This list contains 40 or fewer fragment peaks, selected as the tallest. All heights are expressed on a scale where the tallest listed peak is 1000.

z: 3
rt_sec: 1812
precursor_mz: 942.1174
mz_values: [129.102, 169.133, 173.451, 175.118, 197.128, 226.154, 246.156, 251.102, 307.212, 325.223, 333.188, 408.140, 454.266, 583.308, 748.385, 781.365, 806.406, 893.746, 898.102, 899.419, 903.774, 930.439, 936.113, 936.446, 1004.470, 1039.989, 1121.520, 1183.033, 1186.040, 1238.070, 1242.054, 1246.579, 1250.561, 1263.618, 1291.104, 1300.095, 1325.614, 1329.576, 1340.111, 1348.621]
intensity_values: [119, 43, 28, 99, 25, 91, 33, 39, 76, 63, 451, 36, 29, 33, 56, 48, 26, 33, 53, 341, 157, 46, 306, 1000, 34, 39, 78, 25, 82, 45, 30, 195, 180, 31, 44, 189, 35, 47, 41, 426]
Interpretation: unidentified

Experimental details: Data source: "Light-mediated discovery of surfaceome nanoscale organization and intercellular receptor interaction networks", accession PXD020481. Digestion of the proteins employed trypsin. Fragmentation used: HCD.